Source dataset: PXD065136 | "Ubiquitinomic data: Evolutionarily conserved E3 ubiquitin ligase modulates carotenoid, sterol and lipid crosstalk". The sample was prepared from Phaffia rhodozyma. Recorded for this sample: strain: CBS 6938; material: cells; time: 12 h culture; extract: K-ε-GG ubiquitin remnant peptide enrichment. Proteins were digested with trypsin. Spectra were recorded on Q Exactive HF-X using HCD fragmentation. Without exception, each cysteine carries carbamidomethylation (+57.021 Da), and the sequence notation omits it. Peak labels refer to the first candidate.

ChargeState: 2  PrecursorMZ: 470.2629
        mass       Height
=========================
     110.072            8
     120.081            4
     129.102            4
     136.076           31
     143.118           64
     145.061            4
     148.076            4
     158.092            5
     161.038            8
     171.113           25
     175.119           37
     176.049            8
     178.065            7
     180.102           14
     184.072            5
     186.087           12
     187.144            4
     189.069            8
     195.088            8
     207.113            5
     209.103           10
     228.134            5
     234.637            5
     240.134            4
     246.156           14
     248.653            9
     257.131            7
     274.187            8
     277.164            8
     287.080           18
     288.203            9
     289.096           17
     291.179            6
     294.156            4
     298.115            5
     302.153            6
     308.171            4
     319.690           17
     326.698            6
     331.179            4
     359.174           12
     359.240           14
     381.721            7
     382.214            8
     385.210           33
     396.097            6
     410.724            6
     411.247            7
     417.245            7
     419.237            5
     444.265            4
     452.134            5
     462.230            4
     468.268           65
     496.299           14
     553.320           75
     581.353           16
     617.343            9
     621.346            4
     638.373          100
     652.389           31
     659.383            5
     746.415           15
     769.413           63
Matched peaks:
Imm-H 110.072
a2 143.118
y1-NH3 158.092
b2 171.113
y1 175.119
internal MG 189.069
internal GH 195.088
internal GIG 228.134
y4²⁺ 234.637
y2 274.187
y5²⁺ 291.179
internal GHV 294.156
b3 302.153
internal IGH 308.171
y6²⁺ 319.690
a4 331.179
b4 359.174
y7²⁺ 385.210
y3 411.247
y4 468.268
y5 581.353
y6-NH3 621.346
y6 638.373
y7 769.413
Rank 1: GLMGIGHVR (99%)
Calculated monoisotopic mass: 938.5120 Da
Bonds covered: 7 of 8
Protein: Glutamate--tRNA ligase, mitochondrial (A0A0F7SPN7)
Position in protein: 604-612
Observed mass: 938.511 Da
Residues the ladder does not order: G1-L2